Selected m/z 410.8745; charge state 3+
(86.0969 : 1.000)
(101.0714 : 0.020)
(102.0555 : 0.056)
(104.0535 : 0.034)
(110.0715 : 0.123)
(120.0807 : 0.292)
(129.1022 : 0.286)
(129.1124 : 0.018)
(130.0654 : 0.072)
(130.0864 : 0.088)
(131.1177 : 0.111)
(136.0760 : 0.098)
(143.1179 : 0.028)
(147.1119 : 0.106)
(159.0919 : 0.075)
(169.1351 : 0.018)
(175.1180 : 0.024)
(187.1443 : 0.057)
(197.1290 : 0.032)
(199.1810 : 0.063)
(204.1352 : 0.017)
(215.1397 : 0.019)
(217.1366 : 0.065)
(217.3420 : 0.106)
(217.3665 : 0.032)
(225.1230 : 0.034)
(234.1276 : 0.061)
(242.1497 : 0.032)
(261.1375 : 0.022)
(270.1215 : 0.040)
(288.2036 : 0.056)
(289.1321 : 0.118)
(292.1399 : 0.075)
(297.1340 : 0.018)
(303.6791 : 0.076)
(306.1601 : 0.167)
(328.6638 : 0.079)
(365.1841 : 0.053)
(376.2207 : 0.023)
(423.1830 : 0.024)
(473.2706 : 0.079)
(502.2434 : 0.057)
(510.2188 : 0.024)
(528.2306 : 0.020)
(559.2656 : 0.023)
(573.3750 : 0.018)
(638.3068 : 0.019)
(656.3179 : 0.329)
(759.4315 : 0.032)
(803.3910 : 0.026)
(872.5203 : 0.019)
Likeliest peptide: IQWFPGHMSK [very strong, 99%]
Chemical formula: C58H83N15O13S | Calculated mass: 1229.6015 Da | Matched intensity: 64% | Backbone bonds with an ion: 7 of 9 | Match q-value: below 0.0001 | Precursor neutral mass: 1229.602 Da
Annotated peaks: {"y1": 147.11, "y3": 365.18, "y4": 502.24, "y5": 559.27, "y6": 656.32, "y6^2": 328.66, "y7": 803.39, "b2": 242.15, "y1-18": 129.10, "y1-17": 130.09, "y6-18": 638.31, "b2-17": 225.12, "int(PGH)": 292.14, "int(PGHM)": 423.18, "imm. L/I": 86.10, "imm. Q": 101.07, "imm. M": 104.05, "imm. H": 110.07, "imm. F": 120.08, "imm. W": 159.09}

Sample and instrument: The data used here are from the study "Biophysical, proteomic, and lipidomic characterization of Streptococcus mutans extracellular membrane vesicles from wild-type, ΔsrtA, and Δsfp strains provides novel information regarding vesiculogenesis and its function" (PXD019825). organism=Streptococcus mutans serotype C. The sample: material: cytoplasmic membrane; medium: Terleckyj defined medium; genotype: wild type. Proteolysis was carried out with trypsin. Which instrument? Q Exactive HF.